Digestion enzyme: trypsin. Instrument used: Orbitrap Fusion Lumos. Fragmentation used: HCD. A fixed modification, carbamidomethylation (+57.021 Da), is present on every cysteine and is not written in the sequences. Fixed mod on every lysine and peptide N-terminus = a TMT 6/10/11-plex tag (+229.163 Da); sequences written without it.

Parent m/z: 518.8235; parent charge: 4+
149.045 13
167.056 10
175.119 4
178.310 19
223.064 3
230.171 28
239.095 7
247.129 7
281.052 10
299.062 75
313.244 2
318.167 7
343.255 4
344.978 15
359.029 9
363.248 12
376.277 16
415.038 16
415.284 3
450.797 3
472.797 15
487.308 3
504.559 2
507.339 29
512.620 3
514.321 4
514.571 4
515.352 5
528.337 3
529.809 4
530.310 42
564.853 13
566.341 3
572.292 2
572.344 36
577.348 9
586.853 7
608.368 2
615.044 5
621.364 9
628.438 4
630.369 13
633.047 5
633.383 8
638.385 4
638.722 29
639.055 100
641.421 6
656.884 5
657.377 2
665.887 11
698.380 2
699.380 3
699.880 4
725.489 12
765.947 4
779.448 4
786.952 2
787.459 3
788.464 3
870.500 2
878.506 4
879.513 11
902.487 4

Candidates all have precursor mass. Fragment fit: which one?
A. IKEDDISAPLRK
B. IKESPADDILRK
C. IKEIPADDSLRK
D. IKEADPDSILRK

Option A: IKEDDISAPLRK. Totals of matched b and y ions: 13 for A, 5 for B, 5 for C and 7 for D.

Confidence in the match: confident
Peaks accounted for: y(1) (376.277) | y(6)^2 (450.797) | y(7)^2 (507.339) | y(8)^2 (564.853) | y(11)^3 (577.348) | b(1) (343.255) | b(3)^2 (415.284) | b(4)^2 (472.797) | b(5)^2 (530.310) | b(6)^2 (586.853) | b(7)^2 (630.369) | b(8)^2 (665.887) | b(11)^3 (566.341) | y(2)-NH3 (515.352) | y(3)-NH3 (628.438) | y(4)-NH3 (725.489) | y(4)-NH3^2 (363.248) | b(7)-H2O^2 (621.364) | b(8)-H2O^2 (656.884) | b(8)-NH3^2 (657.377) | p-H2O^4 (514.321) | p-NH3^4 (514.571) | tag ion (230.171)